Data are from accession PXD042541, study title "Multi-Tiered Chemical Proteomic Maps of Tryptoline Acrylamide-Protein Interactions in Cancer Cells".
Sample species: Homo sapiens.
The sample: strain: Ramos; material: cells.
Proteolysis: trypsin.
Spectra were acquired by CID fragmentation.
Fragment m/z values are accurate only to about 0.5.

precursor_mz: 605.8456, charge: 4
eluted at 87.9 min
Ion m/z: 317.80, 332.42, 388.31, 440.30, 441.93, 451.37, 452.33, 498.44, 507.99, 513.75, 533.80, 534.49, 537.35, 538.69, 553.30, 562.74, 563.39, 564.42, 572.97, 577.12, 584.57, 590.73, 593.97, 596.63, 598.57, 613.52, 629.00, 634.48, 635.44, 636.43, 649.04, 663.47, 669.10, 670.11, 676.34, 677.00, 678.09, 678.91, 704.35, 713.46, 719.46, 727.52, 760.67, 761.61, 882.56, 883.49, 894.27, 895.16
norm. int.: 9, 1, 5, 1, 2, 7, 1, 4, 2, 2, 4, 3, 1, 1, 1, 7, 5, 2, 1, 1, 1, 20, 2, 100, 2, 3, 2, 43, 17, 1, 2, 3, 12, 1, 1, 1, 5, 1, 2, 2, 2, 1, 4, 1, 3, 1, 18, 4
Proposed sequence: (+304.21)-DLWYLETEK(+304.21)PPPPAR (very strong, 99%)
Share of listed intensity explained: 36%
Source protein: Host cell factor 1 (HCFC1, P51610)
Position in protein: 355-369
Measured neutral mass: 2419.353 Da
Residues the ladder does not order: D1-Y4, P10-R15
Peak annotations: 317.80 -> y6++ | 613.52 -> b7++ | 634.48 -> y6 | 635.44 -> y6 13C | 649.04 -> y9++ | 669.10 -> b8-H2O++ | 678.09 -> b8++ | 713.46 -> y10++ | 882.56 -> b4 | 883.49 -> b4 13C | 894.27 -> b9++